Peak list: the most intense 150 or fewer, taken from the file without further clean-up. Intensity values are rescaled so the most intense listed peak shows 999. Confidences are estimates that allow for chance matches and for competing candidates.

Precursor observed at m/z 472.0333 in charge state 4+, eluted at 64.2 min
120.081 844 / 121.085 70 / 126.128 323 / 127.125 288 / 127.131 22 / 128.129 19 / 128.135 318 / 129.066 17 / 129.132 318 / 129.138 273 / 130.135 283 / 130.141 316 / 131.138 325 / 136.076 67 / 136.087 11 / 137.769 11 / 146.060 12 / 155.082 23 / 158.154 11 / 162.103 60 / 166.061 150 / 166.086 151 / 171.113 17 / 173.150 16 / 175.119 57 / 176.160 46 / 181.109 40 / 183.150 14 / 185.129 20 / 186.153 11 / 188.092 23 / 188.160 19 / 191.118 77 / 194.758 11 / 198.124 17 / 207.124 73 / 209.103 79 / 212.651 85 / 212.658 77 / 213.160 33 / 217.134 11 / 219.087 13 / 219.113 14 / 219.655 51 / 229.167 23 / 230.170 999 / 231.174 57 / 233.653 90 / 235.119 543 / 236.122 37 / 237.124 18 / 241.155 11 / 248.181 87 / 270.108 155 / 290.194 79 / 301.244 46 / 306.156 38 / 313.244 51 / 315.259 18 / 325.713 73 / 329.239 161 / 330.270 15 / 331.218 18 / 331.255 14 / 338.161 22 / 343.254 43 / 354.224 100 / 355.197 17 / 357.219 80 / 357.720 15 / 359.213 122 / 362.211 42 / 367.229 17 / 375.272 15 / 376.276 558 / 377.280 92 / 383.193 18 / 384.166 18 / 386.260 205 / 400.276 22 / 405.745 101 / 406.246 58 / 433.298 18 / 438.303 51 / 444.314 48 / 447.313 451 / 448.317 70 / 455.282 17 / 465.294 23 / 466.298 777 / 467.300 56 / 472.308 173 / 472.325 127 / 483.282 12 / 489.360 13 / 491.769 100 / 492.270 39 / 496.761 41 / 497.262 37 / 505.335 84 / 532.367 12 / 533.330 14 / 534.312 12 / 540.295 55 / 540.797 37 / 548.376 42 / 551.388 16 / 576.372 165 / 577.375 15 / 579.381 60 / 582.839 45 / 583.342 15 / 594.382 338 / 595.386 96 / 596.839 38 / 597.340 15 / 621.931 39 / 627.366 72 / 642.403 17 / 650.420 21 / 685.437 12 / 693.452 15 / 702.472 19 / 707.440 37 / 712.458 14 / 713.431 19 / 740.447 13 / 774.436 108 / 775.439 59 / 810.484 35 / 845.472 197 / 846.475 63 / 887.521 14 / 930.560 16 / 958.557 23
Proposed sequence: PHAFK[+229.1629]PGDLVFAK[+229.1629], firm
PTMs: a TMT 6/10/11-plex tag on K5 and a TMT 6/10/11-plex tag on K13; Elemental formula: C85[13C]8H143N19[15N]2O20; Matched intensity: 59%; Cleavages seen: 8 of 12; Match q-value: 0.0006; From protein: Hepatoma-derived growth factor-related protein 2 (Hdgfl2, Q3UMU9); Measured neutral mass: 1884.104 Da; Order taken from the database: P1-H2, F4-K5, P6-D8
Peak labels: Imm-F 120.081, Imm-F iso1 121.085, reporter 126.128, reporter 127.125, reporter 127.131, reporter 128.129, reporter 128.135, reporter 129.132, reporter 129.138, reporter 130.135, reporter 130.141, reporter 131.138, a2 207.124, whole tag 230.170, whole tag iso1 231.174, b2 235.119, b2 iso1 236.122, int(PGD) 270.108, b3 306.156, y1 376.276, y1 iso1 377.280, int(PGDL) 383.193, b5^2 405.745, b5^2 iso1 406.246, y2 447.313, y2 iso1 448.317, b8^2 540.295, b8^2 iso1 540.797, y3-18 576.372, y3-18 iso1 577.375, y3 594.382, y3 iso1 595.386, b9^2 596.839, b9^2 iso1 597.340, int(K[+229.1629]PGD) 627.366, y4 693.452, int(HAFK[+229.1629]) 713.431, b5 810.484

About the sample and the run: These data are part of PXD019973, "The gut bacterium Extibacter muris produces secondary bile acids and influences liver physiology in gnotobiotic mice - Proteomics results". In terms of species, the sample is from Mus musculus. Conditions of this sample: material: liver. The peptides come from proteins digested with trypsin. MS used: Q Exactive HF.